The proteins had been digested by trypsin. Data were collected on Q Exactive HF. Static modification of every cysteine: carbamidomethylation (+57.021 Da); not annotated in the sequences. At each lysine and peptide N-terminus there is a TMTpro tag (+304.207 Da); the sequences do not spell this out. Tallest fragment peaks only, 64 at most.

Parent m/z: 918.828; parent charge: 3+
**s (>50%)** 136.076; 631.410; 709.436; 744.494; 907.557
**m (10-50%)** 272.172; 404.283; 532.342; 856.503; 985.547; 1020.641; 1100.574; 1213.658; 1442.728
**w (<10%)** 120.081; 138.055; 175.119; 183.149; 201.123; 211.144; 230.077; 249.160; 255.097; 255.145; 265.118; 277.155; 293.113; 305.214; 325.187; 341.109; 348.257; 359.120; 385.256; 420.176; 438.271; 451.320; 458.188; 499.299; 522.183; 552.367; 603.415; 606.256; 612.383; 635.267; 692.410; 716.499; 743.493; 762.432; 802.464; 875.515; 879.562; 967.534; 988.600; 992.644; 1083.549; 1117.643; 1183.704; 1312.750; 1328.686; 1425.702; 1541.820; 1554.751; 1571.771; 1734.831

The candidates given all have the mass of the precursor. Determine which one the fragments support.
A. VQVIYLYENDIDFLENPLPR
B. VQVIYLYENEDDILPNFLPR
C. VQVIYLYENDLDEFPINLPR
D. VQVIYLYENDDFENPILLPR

C, that is, VQVIYLYENDLDEFPINLPR. Totals of matched b and y ions: 19 for A, 16 for B, 23 for C and 17 for D.

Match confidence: 0.99
What each peak is: 120.081 = imm F, 136.076 = imm Y, 175.119 = y1+, 183.149 = internal PI-CO, 211.144 = internal PI, 230.077 = internal ND, 249.160 = internal IY-CO, 255.145 = y2-NH3+, 265.118 = internal YE-CO, 272.172 = y2+, 277.155 = internal IY, 293.113 = internal YE, 305.214 = whole tag, 325.187 = internal PIN, 341.109 = internal END-H2O, 359.120 = internal END, 385.256 = y3+, 404.283 = b1+, 438.271 = internal PINL, 458.188 = internal NDLD, 499.299 = y4+, 522.183 = internal YEND, 532.342 = b2+, 603.415 = a3+, 612.383 = y5+, 631.410 = b3+, 692.410 = y6-NH3+, 709.436 = y6+, 716.499 = a4+, 744.494 = b4+, 856.503 = y7+, 879.562 = a5+, 907.557 = b5+, 967.534 = y8-H2O+, 985.547 = y8+, 992.644 = a6+, 1020.641 = b6+, 1083.549 = y9-NH3+, 1100.574 = y9+, 1183.704 = b7+, 1213.658 = y10+, 1312.750 = b8+, 1328.686 = y11+, 1425.702 = y12-NH3+, 1442.728 = y12+, 1541.820 = b10+, 1554.751 = y13-NH3+, 1571.771 = y13+, 1734.831 = y14+